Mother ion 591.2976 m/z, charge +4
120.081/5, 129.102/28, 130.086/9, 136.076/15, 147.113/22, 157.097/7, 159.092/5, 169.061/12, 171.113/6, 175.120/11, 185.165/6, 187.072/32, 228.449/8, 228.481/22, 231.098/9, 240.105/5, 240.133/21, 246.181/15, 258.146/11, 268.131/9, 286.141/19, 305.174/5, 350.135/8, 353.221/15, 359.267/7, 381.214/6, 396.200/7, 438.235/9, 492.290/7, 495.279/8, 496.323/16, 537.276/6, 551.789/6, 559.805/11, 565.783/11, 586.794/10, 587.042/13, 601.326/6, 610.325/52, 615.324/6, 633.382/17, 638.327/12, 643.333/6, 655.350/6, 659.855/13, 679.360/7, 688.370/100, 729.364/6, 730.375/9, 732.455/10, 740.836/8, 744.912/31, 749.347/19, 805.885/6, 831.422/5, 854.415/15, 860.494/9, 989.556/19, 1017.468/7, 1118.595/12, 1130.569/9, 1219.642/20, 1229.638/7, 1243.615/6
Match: QQRLEPLYNRYEEPNAWR
Certainty: very likely
Lower-ranked matches: none found
Modifications: none
Chemical formula: C105H156N32O31
Monoisotopic mass: 2361.1614 Da
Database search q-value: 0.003
From protein: ATP-dependent RNA helicase DHX8 (DHX8, Q14562)
Residues: 1195-1212
Protein's organism: Homo sapiens
Observed mass: 2361.161 Da
Fragment matches: 175.120 is y1+; 643.333 is y5+; 749.347 is y11++; 805.885 is y12++; 854.415 is y13++; 655.350 is b5+; 740.836 is y11-NH3++; 396.200 is b3-NH3+; 638.327 is b5-NH3+; 586.794 is precursor-H2O++++; 587.042 is precursor-NH3++++; 136.076 is imm(Y); 159.092 is imm(W)
Another precursor seems to contribute: EGVIGVTEEQVHHIVK (3+, m/z 591.99): 147.113 is y1+; 187.072 is b2+; 246.181 is y2+; 286.141 is b3+; 359.267 is y3+; 496.323 is y4+; 633.382 is y5+; 732.455 is y6+; 989.556 is y8+; 1118.595 is y9+; 1219.642 is y10+

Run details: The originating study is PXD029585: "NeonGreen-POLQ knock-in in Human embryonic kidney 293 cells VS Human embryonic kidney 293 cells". The analysed material came from Homo sapiens. Sample conditions: strain: HEK-293T; material: nuclear extract; extract: mNeonGreen-Trap immunoprecipitation. Cleavage enzyme: trypsin. Instrument = Orbitrap Exploris 480; fragmentation = HCD.